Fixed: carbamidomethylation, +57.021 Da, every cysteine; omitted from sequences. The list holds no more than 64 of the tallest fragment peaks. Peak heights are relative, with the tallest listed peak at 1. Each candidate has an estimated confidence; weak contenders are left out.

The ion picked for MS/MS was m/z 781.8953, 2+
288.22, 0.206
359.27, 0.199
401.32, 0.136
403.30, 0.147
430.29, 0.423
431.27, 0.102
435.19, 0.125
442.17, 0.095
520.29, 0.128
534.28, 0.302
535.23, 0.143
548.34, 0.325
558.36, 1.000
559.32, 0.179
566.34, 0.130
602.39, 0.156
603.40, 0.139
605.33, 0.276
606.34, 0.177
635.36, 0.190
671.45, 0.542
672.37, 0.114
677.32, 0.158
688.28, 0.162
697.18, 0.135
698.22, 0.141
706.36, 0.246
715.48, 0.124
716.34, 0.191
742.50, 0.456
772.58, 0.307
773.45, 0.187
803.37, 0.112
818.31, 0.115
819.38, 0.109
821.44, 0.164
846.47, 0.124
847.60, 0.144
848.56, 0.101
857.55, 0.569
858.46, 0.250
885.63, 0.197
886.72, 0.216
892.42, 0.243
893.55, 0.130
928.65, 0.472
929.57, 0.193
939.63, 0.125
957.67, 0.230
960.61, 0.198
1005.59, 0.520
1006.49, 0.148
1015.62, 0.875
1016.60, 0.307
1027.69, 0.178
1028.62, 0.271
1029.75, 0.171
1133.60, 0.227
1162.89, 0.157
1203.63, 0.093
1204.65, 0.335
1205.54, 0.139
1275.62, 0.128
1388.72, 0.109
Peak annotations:
558.36: y5
1015.62: y10
857.55: y8
671.45: y6
1005.59: b10
928.65: y9
742.50: y7
430.29: y4
1204.65: b12
548.34: b5
772.58: prec-H2O^2+
1016.60: y10 M+1
858.46: y8 M+1
706.36: b7
892.42: b9
1133.60: b11
288.22: y2
359.27: y3
929.57: y9 M+1
635.36: b6
559.32: y5 M+1
821.44: b8
1006.49: b10 M+1
1205.54: b12 M+1
401.32: b4
697.18: y13^2+
893.55: b9 M+1
1275.62: b13
520.29: a5
672.37: y6 M+1
803.37: b8-H2O
1388.72: b14
431.27: y4 M+1
Candidate: GLDDFSADAIQAALR, 0.99
Modifications: none
Molecular formula: C67H107N19O24
Calculated mass: 1561.7736 Da
Matched intensity: 65%
Backbone bonds with an ion: 12 of 14
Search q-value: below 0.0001
Source protein: Glutamate--tRNA ligase (gltX, U1F6W5)
Precursor neutral mass: 1561.776 Da
Stretches of unproven order: G1-L2

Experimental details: Material from Cutibacterium granulosum DSM 20700 was analysed. The peptides result from digestion with trypsin. Spectra were recorded on Orbitrap Fusion Lumos using CID fragmentation. The fragment scans are low resolution (about ±0.5 m/z).